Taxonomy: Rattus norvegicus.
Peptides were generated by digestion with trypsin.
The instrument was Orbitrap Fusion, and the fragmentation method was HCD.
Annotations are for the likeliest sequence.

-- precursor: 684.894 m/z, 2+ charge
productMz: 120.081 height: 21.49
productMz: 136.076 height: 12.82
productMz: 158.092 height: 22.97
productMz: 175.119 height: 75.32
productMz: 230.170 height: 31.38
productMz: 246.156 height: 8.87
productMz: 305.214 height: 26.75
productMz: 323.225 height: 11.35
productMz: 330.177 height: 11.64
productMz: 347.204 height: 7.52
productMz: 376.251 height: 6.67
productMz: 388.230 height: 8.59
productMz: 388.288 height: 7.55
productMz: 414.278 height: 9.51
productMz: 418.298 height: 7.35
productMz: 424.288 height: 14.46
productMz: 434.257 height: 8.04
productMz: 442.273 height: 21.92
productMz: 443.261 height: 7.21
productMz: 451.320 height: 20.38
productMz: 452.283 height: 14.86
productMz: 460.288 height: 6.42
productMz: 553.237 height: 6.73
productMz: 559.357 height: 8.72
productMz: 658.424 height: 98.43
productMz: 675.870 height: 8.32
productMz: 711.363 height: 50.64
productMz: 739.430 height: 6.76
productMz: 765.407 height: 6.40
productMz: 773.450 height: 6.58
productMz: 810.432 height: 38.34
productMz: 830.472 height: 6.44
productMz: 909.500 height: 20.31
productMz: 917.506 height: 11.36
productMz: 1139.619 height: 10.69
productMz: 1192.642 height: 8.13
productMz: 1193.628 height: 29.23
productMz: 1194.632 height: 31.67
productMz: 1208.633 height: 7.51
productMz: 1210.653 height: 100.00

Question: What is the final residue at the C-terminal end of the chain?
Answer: R (arginine).

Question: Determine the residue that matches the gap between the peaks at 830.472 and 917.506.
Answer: With a residue mass of 87.032, serine (S) matches the gap of 87.034.

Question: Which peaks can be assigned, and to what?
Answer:
- y6, 658.424
- y1, 175.119
- b4, 711.363
- b5, 810.432
- cleaved tag, 305.214
- y1-NH3, 158.092
- y4-H2O, 442.273
- imm(F), 120.081
- b6, 909.500
- b1, 452.283
- a1, 424.288
- y3-NH3, 330.177
- y9, 917.506
- y2, 246.156
- y5, 559.357
- y3, 347.204
- y4-NH3, 443.261
- y7, 773.450
- y8, 830.472
- y4, 460.288

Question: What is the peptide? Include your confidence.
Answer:
1. [TMTpro]-FSGDVVLTAR (99%)

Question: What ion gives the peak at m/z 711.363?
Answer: It is b4 at m/z 711.363: the first 4 residues (FSGD), charge 1+.

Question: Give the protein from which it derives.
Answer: Carbonyl reductase [NADPH] 3 (Cbr3, B2GV72), residues 29 to 38.

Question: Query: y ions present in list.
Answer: y1, y2, y3, y4, y5, y6, y7, y8 and y9.